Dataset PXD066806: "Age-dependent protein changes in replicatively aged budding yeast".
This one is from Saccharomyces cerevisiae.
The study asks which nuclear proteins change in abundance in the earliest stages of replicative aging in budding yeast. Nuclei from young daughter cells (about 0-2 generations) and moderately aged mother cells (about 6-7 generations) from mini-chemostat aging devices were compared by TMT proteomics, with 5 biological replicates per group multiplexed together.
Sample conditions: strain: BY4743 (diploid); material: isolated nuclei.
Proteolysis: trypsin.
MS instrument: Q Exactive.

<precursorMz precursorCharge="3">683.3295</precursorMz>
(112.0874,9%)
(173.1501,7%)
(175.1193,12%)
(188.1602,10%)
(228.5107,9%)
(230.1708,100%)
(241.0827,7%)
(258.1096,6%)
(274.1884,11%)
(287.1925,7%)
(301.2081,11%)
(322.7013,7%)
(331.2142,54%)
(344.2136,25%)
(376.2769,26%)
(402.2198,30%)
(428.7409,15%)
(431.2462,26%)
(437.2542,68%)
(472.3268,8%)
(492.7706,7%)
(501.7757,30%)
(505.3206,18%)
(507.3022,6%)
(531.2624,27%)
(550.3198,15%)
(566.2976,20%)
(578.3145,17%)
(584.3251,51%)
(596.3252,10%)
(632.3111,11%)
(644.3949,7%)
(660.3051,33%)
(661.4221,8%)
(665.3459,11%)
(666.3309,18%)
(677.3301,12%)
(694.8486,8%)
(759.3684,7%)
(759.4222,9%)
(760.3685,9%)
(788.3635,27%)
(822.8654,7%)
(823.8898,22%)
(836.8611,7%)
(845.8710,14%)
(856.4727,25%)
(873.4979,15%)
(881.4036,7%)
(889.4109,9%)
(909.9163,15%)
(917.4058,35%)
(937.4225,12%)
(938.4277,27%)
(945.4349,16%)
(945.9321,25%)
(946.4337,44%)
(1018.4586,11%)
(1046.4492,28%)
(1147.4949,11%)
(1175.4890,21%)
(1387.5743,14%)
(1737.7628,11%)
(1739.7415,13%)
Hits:
1. [TMT6plex]-GDEEQEEEPDREK[TMT6plex] (prob. 99%)
Precursor error: -3.9 ppm | Share of listed intensity explained: 63% | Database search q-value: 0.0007 | Protein: DNA-directed RNA polymerases I and III subunit RPAC2 (RPC19, P28000) | Location: 34-46 | Taxon: Saccharomyces cerevisiae | Termini: one end was not made by the enzyme | Residues whose order the peaks leave open: P9-D10
Annotation:
immonium R-NH3: 112.09
cleaved tag: 230.17
int EQ: 258.11
b1: 287.19
y3-NH3++: 322.70
y3++: 331.21
y1: 376.28
b2: 402.22
y5-NH3++: 428.74
y5++: 437.25
y6-H2O++: 492.77
y6++: 501.78
y2: 505.32
b3: 531.26
y7++: 566.30
a4: 632.31
y3-NH3: 644.39
b4: 660.31
y3: 661.42
precursor-H2O+++: 677.33
y9++: 694.85
y10++: 759.37
y4-NH3: 759.42
a5: 760.37
b5: 788.36
y11++: 823.89
b12++: 836.86
y5-NH3: 856.47
y5: 873.50
y12++: 881.40
a6: 889.41
b6: 917.41
a7: 1018.46
b7: 1046.45
a8: 1147.49
b8: 1175.49
b10: 1387.57